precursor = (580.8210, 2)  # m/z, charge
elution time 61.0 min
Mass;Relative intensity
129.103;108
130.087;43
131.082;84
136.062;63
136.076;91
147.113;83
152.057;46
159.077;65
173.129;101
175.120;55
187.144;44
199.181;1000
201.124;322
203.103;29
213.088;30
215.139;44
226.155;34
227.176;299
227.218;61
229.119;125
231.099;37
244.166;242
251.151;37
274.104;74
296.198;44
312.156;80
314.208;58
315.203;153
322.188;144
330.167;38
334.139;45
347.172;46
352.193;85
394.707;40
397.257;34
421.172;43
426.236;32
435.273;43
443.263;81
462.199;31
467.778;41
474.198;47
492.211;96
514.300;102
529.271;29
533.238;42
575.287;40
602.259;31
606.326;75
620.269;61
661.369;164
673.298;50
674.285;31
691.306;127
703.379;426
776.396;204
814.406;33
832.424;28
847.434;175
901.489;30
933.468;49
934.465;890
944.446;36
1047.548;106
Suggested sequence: LLSADFAQAPK - 0.99
Mods: none
Calculated mass: 1159.6237 Da
Explained intensity: 66%
Cleavages seen: 10 of 10
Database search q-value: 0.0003
Precursor neutral mass: 1159.627 Da
Residues the ladder does not order: none
Annotated peaks: 199.181 is a2+; 934.465 is y9+; 201.124 is int LS; 227.176 is b2+; 244.166 is y2+; 776.396 is y7+; 847.434 is y8+; 661.369 is y6+; 315.203 is y3+; 129.103 is y1-H2O+; 1047.548 is y10+; 514.300 is y5+; 173.129 is int LS-CO; 131.082 is int SA-CO; 147.113 is y1+; 443.263 is y4+; 274.104 is int SAD; 159.077 is int SA; 314.208 is b3+; 347.172 is int FAQ; 334.139 is int ADF; 296.198 is b3-H2O+; 130.087 is y1-NH3+; 421.172 is int SADF; 226.155 is y2-H2O+; 426.236 is y4-NH3+; 462.199 is int DFAQ

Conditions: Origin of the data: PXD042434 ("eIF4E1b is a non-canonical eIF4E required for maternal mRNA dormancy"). Species sampled: Danio rerio. The protease used was trypsin. Fragmented by HCD.